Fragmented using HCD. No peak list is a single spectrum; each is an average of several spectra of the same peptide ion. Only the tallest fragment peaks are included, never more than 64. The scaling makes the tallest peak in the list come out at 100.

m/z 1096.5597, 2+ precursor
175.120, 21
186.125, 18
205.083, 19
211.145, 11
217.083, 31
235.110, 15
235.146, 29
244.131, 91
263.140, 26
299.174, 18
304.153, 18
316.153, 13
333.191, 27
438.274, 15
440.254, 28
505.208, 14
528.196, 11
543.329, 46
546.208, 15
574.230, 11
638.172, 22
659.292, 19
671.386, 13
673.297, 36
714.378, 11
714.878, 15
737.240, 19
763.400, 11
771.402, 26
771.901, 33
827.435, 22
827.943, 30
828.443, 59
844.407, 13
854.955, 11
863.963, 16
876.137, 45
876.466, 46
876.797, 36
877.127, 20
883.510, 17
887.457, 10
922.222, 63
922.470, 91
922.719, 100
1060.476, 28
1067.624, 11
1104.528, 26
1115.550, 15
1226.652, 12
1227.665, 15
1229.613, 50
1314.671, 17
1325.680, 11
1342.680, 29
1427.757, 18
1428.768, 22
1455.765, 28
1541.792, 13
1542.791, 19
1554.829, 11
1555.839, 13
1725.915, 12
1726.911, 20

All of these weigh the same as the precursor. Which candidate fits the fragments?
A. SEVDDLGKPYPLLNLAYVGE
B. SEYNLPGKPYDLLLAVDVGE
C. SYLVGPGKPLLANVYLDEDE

A, SEVDDLGKPYPLLNLAYVGE. The b and y ions that match come to 15 for A, 4 for B and 0 for C.

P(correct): 99%
Identified fragments: y2 at 205.083 | y3 at 304.153 | b2 at 217.083 | b3 at 316.153 | b5 at 546.208 | b6 at 659.292 | b8 at 844.407 | b10 at 1104.528 | b12 at 1314.671 | b13 at 1427.757 | b13 2+ at 714.378 | b14 at 1541.792 | b14 2+ at 771.402 | b15 2+ at 827.943 | b16 at 1725.915 | b5-H2O at 528.196 | b16-NH3 2+ at 854.955 | b13 2+ iso1 at 714.878 | b14 2+ iso1 at 771.901 | b15 2+ iso1 at 828.443 | b13 iso1 at 1428.768 | b14 iso1 at 1542.791 | b16 iso1 at 1726.911